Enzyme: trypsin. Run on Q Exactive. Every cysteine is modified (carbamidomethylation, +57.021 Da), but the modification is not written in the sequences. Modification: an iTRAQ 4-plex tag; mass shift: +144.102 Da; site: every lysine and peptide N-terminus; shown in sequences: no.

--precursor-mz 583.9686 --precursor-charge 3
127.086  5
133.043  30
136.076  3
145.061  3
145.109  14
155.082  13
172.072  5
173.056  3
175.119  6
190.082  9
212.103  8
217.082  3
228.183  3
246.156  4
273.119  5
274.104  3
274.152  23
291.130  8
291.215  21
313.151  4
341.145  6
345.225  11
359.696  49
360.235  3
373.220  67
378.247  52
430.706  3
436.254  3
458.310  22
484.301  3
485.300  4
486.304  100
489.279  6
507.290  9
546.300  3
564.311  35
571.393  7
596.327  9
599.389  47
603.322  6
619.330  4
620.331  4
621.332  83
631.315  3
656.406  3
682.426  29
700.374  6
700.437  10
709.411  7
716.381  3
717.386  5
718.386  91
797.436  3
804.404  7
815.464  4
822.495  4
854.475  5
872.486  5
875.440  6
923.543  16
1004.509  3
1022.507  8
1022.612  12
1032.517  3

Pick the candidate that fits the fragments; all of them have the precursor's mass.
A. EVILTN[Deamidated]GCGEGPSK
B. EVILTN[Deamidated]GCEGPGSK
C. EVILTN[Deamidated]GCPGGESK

C, peptide EVILTN[Deamidated]GCPGGESK. In terms of matched b and y ions, the counts are 12 for A, 12 for B and 15 for C.

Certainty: almost certain, 99%
Assigned peaks:
mz,ion
127.086,internal-PG-CO
133.043,imm. C(cam)
145.061,internal-N[Deamidated]G-CO
145.109,intact tag
155.082,internal-PG
173.056,internal-N[Deamidated]G
212.103,internal-PGG
217.082,internal-TN[Deamidated]
246.156,a1+
274.104,internal-TN[Deamidated]G
274.152,b1+
291.215,y1+
341.145,internal-PGGE
345.225,a2+
359.696,y6++
360.235,y2-H2O+
373.220,b2+
378.247,y2+
430.706,y7-H2O++
458.310,a3+
486.304,b3+
489.279,y3-H2O+
507.290,y3+
546.300,y4-H2O+
564.311,y4+
571.393,a4+
599.389,b4+
603.322,y5-H2O+
621.332,y5+
682.426,b5-H2O+
700.374,y6-H2O+
700.437,b5+
718.386,y6+
815.464,b6+
854.475,b7-H2O+
872.486,b7+
1032.517,b8+